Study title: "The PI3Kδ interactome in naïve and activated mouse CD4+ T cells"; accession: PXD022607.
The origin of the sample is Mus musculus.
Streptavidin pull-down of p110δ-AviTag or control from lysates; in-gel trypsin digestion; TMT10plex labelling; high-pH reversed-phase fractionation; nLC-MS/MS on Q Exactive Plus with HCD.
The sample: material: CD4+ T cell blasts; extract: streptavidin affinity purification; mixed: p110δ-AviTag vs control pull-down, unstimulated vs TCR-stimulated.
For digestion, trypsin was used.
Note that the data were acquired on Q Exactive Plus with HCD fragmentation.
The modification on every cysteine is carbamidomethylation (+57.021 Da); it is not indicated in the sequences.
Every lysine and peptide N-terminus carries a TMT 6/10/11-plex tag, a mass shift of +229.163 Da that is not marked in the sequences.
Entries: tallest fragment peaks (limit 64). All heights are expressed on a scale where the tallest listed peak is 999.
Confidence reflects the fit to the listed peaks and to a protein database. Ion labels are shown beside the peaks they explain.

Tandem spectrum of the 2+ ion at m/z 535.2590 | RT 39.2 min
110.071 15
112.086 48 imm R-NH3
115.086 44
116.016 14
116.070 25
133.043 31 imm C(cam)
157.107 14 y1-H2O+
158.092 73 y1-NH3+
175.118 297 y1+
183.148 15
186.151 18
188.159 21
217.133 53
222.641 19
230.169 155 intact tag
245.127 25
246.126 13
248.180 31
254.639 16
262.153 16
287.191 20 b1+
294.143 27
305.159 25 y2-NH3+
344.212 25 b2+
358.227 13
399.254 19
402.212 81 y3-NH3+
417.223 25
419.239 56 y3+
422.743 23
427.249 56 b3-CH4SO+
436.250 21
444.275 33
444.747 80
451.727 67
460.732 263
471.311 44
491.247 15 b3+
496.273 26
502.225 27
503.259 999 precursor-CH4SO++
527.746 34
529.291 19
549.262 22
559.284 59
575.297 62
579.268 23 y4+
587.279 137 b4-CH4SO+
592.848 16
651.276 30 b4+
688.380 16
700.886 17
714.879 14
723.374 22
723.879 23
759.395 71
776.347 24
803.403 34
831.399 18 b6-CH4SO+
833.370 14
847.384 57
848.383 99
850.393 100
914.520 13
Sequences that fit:
- GGM[Oxidation]CPFR	0.99
Modifications: oxidation on M3
Calculated monoisotopic mass: 1068.5048 Da
Explained intensity: 55%
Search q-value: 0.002
Species: Mus musculus
Neutral mass: 1068.503 Da